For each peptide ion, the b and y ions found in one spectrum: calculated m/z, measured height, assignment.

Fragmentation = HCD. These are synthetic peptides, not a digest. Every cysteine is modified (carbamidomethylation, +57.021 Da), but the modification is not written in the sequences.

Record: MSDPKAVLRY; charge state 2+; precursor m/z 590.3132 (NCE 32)
182.081:17 "y1"
219.080:4 "b2"
334.107:8 "b3"
338.182:2 "y2"
375.237:14 "y6^2"
423.763:100 "y7^2"
451.266:8 "y3"
481.277:7 "y8^2"
499.776:7 "b9^2"
524.793:14 "y9^2"
550.335:17 "y4"
621.372:61 "y5"
630.292:3 "b6"
749.467:21 "y6"
846.520:54 "y7"
961.547:6 "y8"
1048.579:9 "y9"

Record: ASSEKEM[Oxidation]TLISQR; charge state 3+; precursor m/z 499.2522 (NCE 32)
159.076:25 "b2"
175.119:11 "y1"
252.150:2 "y4^2"
303.178:6 "y2"
390.210:70 "y3"
440.689:2 "b8^2"
503.294:100 "y4"
561.303:21 "y9^2"
616.378:20 "y5"
625.824:7 "y10^2"
632.289:3 "b6"
669.340:36 "y11^2"
712.856:21 "y12^2"
717.425:16 "y6"
779.324:3 "b7"
864.461:7 "y7"
880.372:9 "b8"
993.503:12 "y8"
1121.598:2 "y9"

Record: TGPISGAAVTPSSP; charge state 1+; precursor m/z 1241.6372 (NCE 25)
369.213:4 "b4"
387.187:17 "y4"
456.245:4 "b5"
488.235:17 "y5"
513.267:2 "b6"
584.304:14 "b7"
587.304:1 "y6"
655.341:34 "b8"
658.341:5 "y7"
729.378:2 "y8"
754.409:74 "b9"
786.399:3 "y9"
855.457:100 "b10"
873.431:5 "y10"
952.510:3 "b11"
1039.542:6 "b12"
1083.568:4 "y12"
1126.574:27 "b13"

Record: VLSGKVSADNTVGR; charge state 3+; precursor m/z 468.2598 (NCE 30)
175.119:6 "y1"
213.160:31 "b2"
232.140:15 "y2"
331.209:19 "y3"
432.257:15 "y4"
459.736:5 "y9^2"
485.308:7 "b5"
523.783:15 "y10^2"
546.299:31 "y5"
552.294:27 "y11^2"
595.810:100 "y12^2"
652.352:37 "y13^2"
661.326:19 "y6"
732.363:21 "y7"
819.396:94 "y8"
857.473:3 "b9"
918.464:51 "y9"

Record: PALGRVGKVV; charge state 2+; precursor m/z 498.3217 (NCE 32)
118.086:15 "y1"
169.097:61 "b2"
217.155:16 "y2"
282.181:7 "b3"
390.248:57 "b8^2"
414.277:7 "y8^2"
439.782:100 "b9^2"
449.795:10 "y9^2"
495.304:7 "b5"
651.394:5 "b7"
714.462:44 "y7"
779.489:59 "b8"
827.546:92 "y8"
878.557:7 "b9"
898.583:83 "y9"

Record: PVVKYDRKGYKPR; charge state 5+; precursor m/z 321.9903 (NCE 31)
136.589:12 "y2^2"
175.119:68 "y1"
197.128:38 "b2"
272.172:100 "y2"
282.169:1 "y4^2"
296.197:8 "b3"
302.187:6 "y7^3"
310.679:3 "y5^2"
340.530:15 "y8^3"
394.884:24 "y9^3"
437.582:13 "y10^3"
452.777:21 "y7^2"
470.605:5 "y11^3"
510.291:26 "y8^2"
522.303:2 "b9^2"
591.823:80 "y9^2"
620.352:12 "y5"
655.870:20 "y10^2"

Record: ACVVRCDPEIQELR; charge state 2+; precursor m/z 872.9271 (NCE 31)
175.119:10 "y1"
232.075:7 "b2"
288.203:19 "y2"
331.143:7 "b3"
430.212:1 "b4"
544.237:2 "b9^2"
545.304:1 "y4"
586.313:4 "b5"
658.388:9 "y5"
861.371:98 "b7"
884.484:100 "y7"
999.511:2 "y8"
1087.466:10 "b9"
1159.541:5 "y9"
1200.550:4 "b10"
1328.609:3 "b11"
1457.651:8 "b12"

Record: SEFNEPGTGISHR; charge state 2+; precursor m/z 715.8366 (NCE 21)
175.119:5 "y1"
217.082:6 "b2"
312.178:3 "y2"
364.150:5 "b3"
399.210:12 "y3"
412.722:3 "y8^2"
478.193:7 "b4"
534.265:7 "y10^2"
569.315:5 "y5"
607.236:41 "b5"
607.799:39 "y11^2"
670.363:3 "y6"
727.385:5 "y7"
824.437:100 "y8"
862.358:3 "b8"
953.480:10 "y9"
1032.463:4 "b10"
1067.523:6 "y10"
1214.591:2 "y11"
1256.554:3 "b12"

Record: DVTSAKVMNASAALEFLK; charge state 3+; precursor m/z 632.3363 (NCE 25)
147.113:6 "y1"
215.103:41 "b2"
260.197:3 "y2"
316.150:11 "b3"
360.718:2 "y6^2"
396.237:4 "y7^2"
403.182:1 "b4"
407.265:4 "y3"
439.753:5 "y8^2"
473.737:6 "b9^2"
475.271:2 "y9^2"
509.255:13 "b10^2"
532.293:1 "y10^2"
536.308:9 "y4"
552.771:6 "b11^2"
588.290:2 "b12^2"
602.314:1 "b6"
623.808:6 "b13^2"
649.392:17 "y5"
701.383:4 "b7"
711.395:4 "y13^2"
720.429:27 "y6"
744.872:1 "b15^2"
746.913:6 "y14^2"
790.429:23 "y15^2"
791.466:24 "y7"
840.953:100 "y16^2"
878.498:20 "y8"
946.466:4 "b9"
949.535:4 "y9"
1017.503:3 "b10"
1063.578:3 "y10"
1194.619:1 "y11"

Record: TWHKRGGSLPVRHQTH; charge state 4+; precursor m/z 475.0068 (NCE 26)
156.077:19 "y1"
288.134:10 "b2"
491.611:24 "y13^3"
537.298:100 "y14^3"
547.634:10 "b14^3"
581.317:19 "b15^3"
599.324:10 "y15^3"

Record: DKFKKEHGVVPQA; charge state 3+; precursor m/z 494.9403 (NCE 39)
218.114:5 "y2"
244.129:29 "b2"
315.166:10 "y3"
391.198:21 "b3"
414.235:3 "y4"
457.248:8 "b7^2"
482.764:3 "y9^2"
485.759:19 "b8^2"
513.303:11 "y5"
519.293:5 "b4"
535.293:100 "b9^2"
570.325:6 "y6"
584.827:99 "b10^2"
633.354:6 "b11^2"
647.388:2 "b5"
707.383:1 "y7"
776.430:4 "b6"
913.489:5 "b7"
970.510:4 "b8"
1069.579:9 "b9"
1168.647:6 "b10"

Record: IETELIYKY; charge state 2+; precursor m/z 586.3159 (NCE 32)
182.081:14 "y1"
243.134:100 "b2"
310.176:70 "y2"
344.182:82 "b3"
473.239:90 "y3"
586.324:45 "y4"
699.408:27 "y5"
828.450:10 "y6"
929.498:68 "y7"
1058.540:32 "y8"